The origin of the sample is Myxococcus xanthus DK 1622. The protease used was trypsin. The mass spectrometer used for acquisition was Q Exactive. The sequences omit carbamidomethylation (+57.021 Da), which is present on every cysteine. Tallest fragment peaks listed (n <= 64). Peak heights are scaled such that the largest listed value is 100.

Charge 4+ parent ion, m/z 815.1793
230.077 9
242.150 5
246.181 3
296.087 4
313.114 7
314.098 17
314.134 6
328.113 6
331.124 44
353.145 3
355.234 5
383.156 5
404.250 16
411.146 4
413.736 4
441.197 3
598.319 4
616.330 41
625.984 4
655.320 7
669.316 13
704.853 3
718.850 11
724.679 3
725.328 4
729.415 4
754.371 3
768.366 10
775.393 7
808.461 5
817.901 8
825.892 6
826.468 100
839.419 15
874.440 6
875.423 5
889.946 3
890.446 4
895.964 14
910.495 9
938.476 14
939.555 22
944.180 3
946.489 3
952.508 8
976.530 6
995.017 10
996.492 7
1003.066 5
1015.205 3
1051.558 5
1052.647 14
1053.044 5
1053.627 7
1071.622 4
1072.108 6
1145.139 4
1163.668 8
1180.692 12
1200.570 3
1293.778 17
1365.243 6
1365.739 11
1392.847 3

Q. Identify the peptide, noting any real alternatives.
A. TNDPTPDDIFHFGTLGHVIQLLPLPDGTVK
ID confidence: 0.99
Also possible: none

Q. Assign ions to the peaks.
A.
y8+	826.468
b3+	331.124
y6+	616.330
y9+	939.555
y12+	1293.778
b3-NH3+	314.098
y4+	404.250
y10+	1052.647
y11+	1180.692
y25++ isotope	1365.739
y25+++	910.495
internal ND	230.077
y11-NH3+	1163.668
b3-H2O+	313.114
internal DPT	314.134
y25++	1365.243
y27+++	976.530
internal PDD	328.113
y8-H2O+	808.461
y19++	1003.066
internal IQ	242.150
internal IQL	355.234
y20++	1071.622
internal PDDIFH	725.328
y6-H2O+	598.319
y8++	413.736
b4-NH3+	411.146
y21++	1145.139
y7+	729.415
y13+	1392.847
internal PDDI	441.197
y26+++	944.180
y2+	246.181